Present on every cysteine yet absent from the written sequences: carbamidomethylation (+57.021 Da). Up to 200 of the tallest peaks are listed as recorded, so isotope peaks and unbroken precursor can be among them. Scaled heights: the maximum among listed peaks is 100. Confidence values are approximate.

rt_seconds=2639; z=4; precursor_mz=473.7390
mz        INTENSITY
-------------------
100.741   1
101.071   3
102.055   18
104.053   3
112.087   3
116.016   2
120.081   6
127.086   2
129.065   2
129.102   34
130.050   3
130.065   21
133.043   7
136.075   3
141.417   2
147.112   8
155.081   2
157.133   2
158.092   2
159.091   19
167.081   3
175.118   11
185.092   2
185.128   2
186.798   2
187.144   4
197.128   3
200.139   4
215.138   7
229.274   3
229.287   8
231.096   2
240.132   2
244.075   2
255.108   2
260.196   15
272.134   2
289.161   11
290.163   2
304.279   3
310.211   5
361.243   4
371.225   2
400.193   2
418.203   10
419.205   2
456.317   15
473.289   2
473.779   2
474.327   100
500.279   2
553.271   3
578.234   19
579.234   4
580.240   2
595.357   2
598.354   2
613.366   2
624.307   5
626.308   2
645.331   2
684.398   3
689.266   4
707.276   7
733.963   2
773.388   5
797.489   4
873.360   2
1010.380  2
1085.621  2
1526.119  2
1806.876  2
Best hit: AKGDKIAIWTTECENR (secure, 98%)
Formula: C80H130N24O27S; Monoisotopic mass: 1890.9258 Da; Precursor mass error: +0.6 ppm; Share of listed intensity explained: 33%; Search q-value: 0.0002; Organism: Homo sapiens; Measured neutral mass: 1890.927 Da
Matched peaks:
ion	m/z
y1	175.118
y2	289.161
y3	418.203
y4	578.234
y5	707.276
b2	200.139
b5	500.279
b6	613.366
b7	684.398
b8	797.489
y1-NH3	158.092
y2-NH3	272.134
y3-H2O	400.193
y5-H2O	689.266
b3-NH3	240.132
b3-H2O 2+	120.081
b6-H2O	595.357
imm(E)	102.055
imm(R-NH3)	112.087
imm(C(cam))	133.043
imm(W)	159.091
y2 isotope	290.163
y3 isotope	419.205
y4 isotope	579.234
y4 2nd isotope	580.240

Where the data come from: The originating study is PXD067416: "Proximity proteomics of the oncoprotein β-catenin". Biological source: Homo sapiens. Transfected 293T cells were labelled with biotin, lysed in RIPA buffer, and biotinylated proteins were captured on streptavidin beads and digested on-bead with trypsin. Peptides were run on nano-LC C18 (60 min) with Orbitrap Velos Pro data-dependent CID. Experimental condition: strain: HEK293T; material: cells, streptavidin pull-down of biotinylated proteins; treatment: biotin; dose: 500 µM biotin; time: 3 h biotin labelling; medium: DMEM with 10% fetal bovine serum. Digestion protease: trypsin. The instrument in this experiment was LTQ Orbitrap Velos; ions were fragmented by HCD.